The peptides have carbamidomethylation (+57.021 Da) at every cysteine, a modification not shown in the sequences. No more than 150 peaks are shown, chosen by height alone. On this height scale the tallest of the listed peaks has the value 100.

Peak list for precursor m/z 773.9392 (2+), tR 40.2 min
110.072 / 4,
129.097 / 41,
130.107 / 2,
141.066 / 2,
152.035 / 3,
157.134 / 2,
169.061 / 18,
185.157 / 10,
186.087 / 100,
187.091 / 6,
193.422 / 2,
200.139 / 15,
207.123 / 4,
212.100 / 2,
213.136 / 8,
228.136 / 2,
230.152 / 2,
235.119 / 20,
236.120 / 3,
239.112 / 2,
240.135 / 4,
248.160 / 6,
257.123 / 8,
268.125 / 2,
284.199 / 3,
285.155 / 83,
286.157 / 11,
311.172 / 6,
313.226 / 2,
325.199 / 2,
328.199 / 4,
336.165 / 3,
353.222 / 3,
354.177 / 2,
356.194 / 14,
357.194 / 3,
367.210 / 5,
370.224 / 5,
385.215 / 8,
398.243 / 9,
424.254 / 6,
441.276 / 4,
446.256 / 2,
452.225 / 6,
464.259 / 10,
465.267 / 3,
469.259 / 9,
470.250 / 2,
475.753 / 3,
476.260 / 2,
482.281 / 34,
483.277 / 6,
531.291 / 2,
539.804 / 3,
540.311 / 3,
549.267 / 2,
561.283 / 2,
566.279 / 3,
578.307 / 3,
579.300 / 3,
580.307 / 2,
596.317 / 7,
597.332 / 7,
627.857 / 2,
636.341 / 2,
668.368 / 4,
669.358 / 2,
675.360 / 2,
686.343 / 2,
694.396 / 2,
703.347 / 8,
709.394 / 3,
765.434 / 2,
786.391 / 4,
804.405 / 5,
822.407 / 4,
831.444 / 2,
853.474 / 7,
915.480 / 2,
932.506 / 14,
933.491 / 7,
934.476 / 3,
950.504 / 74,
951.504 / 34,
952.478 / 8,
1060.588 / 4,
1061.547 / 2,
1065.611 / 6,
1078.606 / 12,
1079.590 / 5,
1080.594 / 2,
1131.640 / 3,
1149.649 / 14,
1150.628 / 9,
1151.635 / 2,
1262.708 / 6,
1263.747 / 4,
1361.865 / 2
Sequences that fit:
1. GQVIAKPGSINPHTK - 99%
Mods: none
Calculated monoisotopic mass: 1545.8627 Da
Precursor mass error: +0.7 ppm
Matched intensity: 68%
Bond coverage: 10 of 14
Protein: Elongation factor Tu (tuf, Q04N79)
Position in protein: 294-308
Identified fragments: y2 (248.160), y3 (385.215), y4 (482.281), y5 (596.317), y6 (709.394), y9 (950.504), y9++ (475.753), y10 (1078.606), y10++ (539.804), y11 (1149.649), y12 (1262.708), b2 (186.087), b3 (285.155), b4 (398.243), b11 (1065.611), y2-H2O (230.152), y3-H2O (367.210), y4-H2O (464.259), y5-H2O (578.307), y5-NH3 (579.300), y9-H2O (932.506), y9-NH3 (933.491), y10-H2O (1060.588), y10-NH3++ (531.291), y11-H2O (1131.640), b2-NH3 (169.061), b3-NH3 (268.125), prec-NH3++ (765.434), internal AK (200.139), internal PH-CO (207.123), internal QV (228.136), internal PH (235.119), internal HT (239.112), internal VIA (284.199), internal PHT (336.165), Imm-H (110.072), b2 isotope (187.091), internal PH isotope (236.120), b3 isotope (286.157), y10++ isotope (540.311), y5-NH3 isotope (580.307), y9 isotope (951.504)

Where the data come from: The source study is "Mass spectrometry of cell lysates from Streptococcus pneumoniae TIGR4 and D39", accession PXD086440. The study covers Streptococcus pneumoniae TIGR4 and Streptococcus pneumoniae D39. Filtered lysates separated on Superdex 75 SEC; fractions 4-5 concentrated (10 kDa cutoff), run on 12% SDS-PAGE, Coomassie-stained bands excised and trypsin-digested; LC-MS/MS on Q Exactive HF. Sample details: strain: D39; genotype: wild type; material: cell lysate; extract: size-exclusion fractions 4-5, >10 kDa, SDS-PAGE band. Digestion of the proteins employed trypsin. Instrument | Q Exactive HF.